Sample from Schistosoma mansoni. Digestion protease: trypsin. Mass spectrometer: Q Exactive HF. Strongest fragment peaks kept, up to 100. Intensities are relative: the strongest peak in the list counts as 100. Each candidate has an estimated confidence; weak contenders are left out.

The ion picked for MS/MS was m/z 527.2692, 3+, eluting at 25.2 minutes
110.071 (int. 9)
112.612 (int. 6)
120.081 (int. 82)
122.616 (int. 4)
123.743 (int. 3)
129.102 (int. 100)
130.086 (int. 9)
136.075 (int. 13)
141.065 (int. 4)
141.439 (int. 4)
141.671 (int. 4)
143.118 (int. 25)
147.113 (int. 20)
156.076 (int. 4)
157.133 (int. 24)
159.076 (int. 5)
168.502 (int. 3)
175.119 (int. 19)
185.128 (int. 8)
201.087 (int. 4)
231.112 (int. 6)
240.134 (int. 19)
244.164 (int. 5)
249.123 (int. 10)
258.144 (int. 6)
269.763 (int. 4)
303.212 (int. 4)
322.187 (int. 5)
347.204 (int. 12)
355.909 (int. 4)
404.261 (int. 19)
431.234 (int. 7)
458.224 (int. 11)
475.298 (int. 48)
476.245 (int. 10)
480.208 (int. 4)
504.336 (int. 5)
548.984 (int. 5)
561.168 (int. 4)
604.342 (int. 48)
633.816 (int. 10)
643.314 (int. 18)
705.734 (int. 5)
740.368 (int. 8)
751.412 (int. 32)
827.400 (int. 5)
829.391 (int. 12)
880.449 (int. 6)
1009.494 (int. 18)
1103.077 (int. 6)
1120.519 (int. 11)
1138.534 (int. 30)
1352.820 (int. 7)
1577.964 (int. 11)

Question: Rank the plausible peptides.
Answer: LAEKEEEFEATRK
Chance of being right: 0.99
Also possible: -

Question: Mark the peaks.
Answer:
mz,ion
120.081,imm. F
129.102,y1-18
130.086,y1-17
147.113,y1
157.133,a2
185.128,b2
201.087,AE internal
240.134,EK-18 internal
258.144,EK internal
303.212,y2
404.261,y3
458.224,AEKE internal
475.298,y4
604.342,y5
633.816,y10^2
751.412,y6
829.391,b7
880.449,y7
1009.494,y8
1120.519,y9-18
1138.534,y9

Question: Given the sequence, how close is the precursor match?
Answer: From the calculated m/z, 527.2703, an error of -2.0 ppm follows.

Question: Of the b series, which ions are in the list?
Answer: b2 and b7.